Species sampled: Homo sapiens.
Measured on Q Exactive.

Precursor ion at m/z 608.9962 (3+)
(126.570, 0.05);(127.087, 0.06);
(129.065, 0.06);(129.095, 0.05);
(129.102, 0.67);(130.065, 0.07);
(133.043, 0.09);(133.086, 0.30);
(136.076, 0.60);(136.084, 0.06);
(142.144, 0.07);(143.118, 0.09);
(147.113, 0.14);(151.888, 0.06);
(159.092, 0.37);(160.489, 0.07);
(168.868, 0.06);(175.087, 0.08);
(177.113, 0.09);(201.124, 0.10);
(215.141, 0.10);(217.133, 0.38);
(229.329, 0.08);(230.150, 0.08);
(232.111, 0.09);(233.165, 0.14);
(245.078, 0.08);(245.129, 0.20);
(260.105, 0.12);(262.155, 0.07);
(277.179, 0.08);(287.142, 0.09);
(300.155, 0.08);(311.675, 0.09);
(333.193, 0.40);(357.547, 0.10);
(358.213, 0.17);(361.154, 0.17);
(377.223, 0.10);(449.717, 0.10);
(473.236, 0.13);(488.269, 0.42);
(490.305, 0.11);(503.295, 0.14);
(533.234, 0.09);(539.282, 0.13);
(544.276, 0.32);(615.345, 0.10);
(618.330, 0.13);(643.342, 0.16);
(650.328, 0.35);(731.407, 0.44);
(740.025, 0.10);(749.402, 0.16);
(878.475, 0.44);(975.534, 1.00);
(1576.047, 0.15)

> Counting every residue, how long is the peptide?
15 residues in total.

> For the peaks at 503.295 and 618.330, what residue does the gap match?
Delta = 115.035; match: aspartate (D) (residue mass 115.027).

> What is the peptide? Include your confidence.
TKFIC[+57.0215]VTPFIDAVWK
Est. probability: 0.99
Could also be: none

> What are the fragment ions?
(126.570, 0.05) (none);(127.087, 0.06) (none);
(129.065, 0.06) (none);(129.095, 0.05) (none);
(129.102, 0.67) (y1-H2O);(130.065, 0.07) (none);
(133.043, 0.09) (imm(C(cam)));(133.086, 0.30) (none);
(136.076, 0.60) (none);(136.084, 0.06) (none);
(142.144, 0.07) (none);(143.118, 0.09) (none);
(147.113, 0.14) (y1);(151.888, 0.06) (none);
(159.092, 0.37) (imm(W));(160.489, 0.07) (none);
(168.868, 0.06) (none);(175.087, 0.08) (none);
(177.113, 0.09) (none);(201.124, 0.10) (int(VT));
(215.141, 0.10) (none);(217.133, 0.38) (int(PF-CO));
(229.329, 0.08) (none);(230.150, 0.08) (b2);
(232.111, 0.09) (int(C[+57.0215]V-CO));(233.165, 0.14) (none);
(245.078, 0.08) (none);(245.129, 0.20) (int(PF));
(260.105, 0.12) (int(C[+57.0215]V));(262.155, 0.07) (none);
(277.179, 0.08) (none);(287.142, 0.09) (none);
(300.155, 0.08) (int(IDA));(311.675, 0.09) (none);
(333.193, 0.40) (y2);(357.547, 0.10) (none);
(358.213, 0.17) (int(PFI));(361.154, 0.17) (int(C[+57.0215]VT));
(377.223, 0.10) (b3);(449.717, 0.10) (none);
(473.236, 0.13) (int(PFID));(488.269, 0.42) (y8^2);
(490.305, 0.11) (b4);(503.295, 0.14) (y4);
(533.234, 0.09) (none);(539.282, 0.13) (b9-NH3^2);
(544.276, 0.32) (int(PFIDA));(615.345, 0.10) (none);
(618.330, 0.13) (y5);(643.342, 0.16) (int(PFIDAV));
(650.328, 0.35) (b5);(731.407, 0.44) (y6);
(740.025, 0.10) (none);(749.402, 0.16) (b6);
(878.475, 0.44) (y7);(975.534, 1.00) (y8);
(1576.047, 0.15) (none)

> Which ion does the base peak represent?
For m/z 975.534, the assignment is y8: the last 8 residues (PFIDAVWK), charge 1+.